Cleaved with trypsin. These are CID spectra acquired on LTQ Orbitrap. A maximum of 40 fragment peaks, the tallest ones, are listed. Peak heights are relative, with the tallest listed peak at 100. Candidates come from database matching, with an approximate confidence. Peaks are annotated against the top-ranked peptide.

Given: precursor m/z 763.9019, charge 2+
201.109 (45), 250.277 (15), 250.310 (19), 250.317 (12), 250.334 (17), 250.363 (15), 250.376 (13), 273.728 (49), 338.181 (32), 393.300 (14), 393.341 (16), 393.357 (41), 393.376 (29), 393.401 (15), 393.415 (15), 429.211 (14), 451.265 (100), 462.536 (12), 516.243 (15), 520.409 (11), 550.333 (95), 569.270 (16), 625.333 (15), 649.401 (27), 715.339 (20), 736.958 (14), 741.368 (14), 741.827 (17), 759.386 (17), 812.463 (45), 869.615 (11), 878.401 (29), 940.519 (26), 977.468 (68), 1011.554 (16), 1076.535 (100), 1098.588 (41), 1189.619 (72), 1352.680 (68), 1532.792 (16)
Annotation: 338.181 y2+ +YR, 451.265 y3+ +L, 550.333 y4+ +V, 649.401 y5+ +V, 812.463 y6+ +Y, 940.519 y7+ +Q, 1011.554 y8+ +A, 1098.588 y9+ +S, 429.211 b4+, 516.243 b5+ +S, 715.339 b7+ +AQ, 878.401 b8+ +Y, 977.468 b9+ +V, 1076.535 b10+ +V, 1189.619 b11+ +L, 1352.680 b12+ +Y, 569.270 b6-H2O+
Best hit: [-17.0265]-QFGLSAQYVVLYR
ID confidence: 99%
Molecular formula: C73H107N17O19
Calculated monoisotopic mass: 1525.7929 Da
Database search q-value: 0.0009
Neutral mass: 1525.789 Da
Order not fixed by the main ion series: Q1-L4